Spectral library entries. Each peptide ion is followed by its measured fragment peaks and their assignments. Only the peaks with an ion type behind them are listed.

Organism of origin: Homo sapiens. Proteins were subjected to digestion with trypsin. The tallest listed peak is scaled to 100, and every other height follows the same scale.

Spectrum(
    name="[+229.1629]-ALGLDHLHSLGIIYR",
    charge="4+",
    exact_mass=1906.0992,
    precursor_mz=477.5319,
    mz_array=[110.0716, 136.0757, 158.0914, 175.1192, 225.0979, 230.1700, 251.1499, 253.0935, 301.2062, 321.1561, 338.1828, 414.2935, 451.2662, 471.3156, 584.4022, 621.3719, 699.4268, 836.4813, 949.5503],
    intensity_array=[100.0, 15.0, 5.1, 24.7, 5.5, 8.1, 3.9, 3.6, 13.3, 20.8, 27.6, 5.2, 26.8, 25.2, 4.3, 28.7, 32.7, 13.1, 6.1],
    label=["H immonium", "Y immonium", "y1-NH3", "y1", "internal HS", "tag ion", "internal HL", "internal DH", "b1", "y2-NH3", "y2", "b2", "y3", "b3", "b4", "y5", "b5", "b6", "b7"]
)
Posterior probability: 99%

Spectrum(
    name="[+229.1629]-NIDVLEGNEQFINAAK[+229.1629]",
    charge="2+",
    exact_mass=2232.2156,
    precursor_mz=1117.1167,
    mz_array=[230.1703, 344.2136, 376.2768, 429.3031, 447.3130, 457.2990, 518.3504, 572.3232, 632.3939, 671.3926, 745.4772, 784.4789, 913.5236],
    intensity_array=[76.6, 61.1, 42.8, 18.5, 23.4, 22.2, 17.0, 100.0, 36.0, 36.9, 9.9, 23.2, 17.0],
    label=["tag ion", "b1", "y1", "a2", "y2", "b2", "y3", "b3", "y4", "b4", "y5", "b5", "b6"]
)
Posterior probability: 99%

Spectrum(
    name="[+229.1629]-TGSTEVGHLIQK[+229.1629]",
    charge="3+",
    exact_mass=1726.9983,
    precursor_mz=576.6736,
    mz_array=[110.0713, 167.0928, 195.0873, 223.1553, 230.1704, 251.1508, 308.1724, 376.2771, 475.2737, 487.3087, 499.7579, 504.3344, 558.3106, 617.4182, 677.3678, 705.3637, 730.5005, 804.4363, 861.4527, 924.5900, 998.5137],
    intensity_array=[100.0, 18.5, 3.8, 2.8, 30.1, 2.9, 2.2, 29.2, 3.0, 7.5, 2.1, 28.9, 3.5, 30.9, 9.1, 29.4, 19.0, 15.6, 50.0, 2.6, 3.9],
    label=["H immonium", "internal GH-CO", "internal GH", "internal HL-CO", "tag ion", "internal HL", "internal GHL", "y1", "b3", "y2-NH3", "b8++", "y2", "b4-H2O", "y3", "a5", "b5", "y4", "b6", "b7", "y6", "b8"]
)
Posterior probability: 99%